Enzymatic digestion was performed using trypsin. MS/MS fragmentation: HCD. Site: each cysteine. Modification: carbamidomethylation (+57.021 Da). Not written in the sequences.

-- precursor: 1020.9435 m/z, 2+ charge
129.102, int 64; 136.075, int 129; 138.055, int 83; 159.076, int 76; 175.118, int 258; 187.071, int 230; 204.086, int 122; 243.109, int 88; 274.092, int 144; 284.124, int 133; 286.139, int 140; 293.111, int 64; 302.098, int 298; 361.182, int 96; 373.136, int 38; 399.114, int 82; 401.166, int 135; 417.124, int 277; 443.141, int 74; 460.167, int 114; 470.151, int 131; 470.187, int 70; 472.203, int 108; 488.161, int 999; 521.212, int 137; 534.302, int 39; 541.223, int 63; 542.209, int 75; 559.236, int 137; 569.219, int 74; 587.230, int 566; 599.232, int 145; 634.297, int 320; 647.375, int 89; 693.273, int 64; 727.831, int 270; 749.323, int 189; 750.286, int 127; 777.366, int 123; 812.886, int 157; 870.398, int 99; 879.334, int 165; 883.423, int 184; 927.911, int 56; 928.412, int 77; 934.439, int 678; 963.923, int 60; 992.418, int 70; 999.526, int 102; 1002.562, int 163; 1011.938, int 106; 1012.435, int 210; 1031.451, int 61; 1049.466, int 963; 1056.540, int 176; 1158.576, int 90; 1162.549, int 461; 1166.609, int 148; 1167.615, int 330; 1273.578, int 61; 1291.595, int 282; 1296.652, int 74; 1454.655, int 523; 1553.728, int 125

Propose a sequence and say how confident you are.
DADDAVYELN[Deamidated]GKDLCGER 0.99

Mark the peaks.
175.12 y1, 361.18 y3, 521.21 y4, 634.30 y5, 749.32 y6, 934.44 y8, 1049.47 y9, 1162.55 y10, 1291.60 y11, 1454.66 y12, 727.83 y12^2, 1553.73 y13, 777.37 y13^2, 812.89 y14^2, 870.40 y15^2, 927.91 y16^2, 187.07 b2, 302.10 b3, 417.12 b4, 488.16 b5, 587.23 b6, 750.29 b7, 879.33 b8, 992.42 b9, 1031.45 y9-H2O, 1273.58 y11-H2O, 399.11 b4-H2O, 470.15 b5-H2O, 569.22 b6-H2O, 159.08 a2, 460.17 a5, 559.24 a6, 1011.94 precursor-H2O^2, 1012.44 precursor-NH3^2, 286.14 int(DAV), 293.11 int(YE), 373.14 int(ADDA), 401.17 int(DDAV), 136.08 immonium Y, 928.41 y16^2 M+1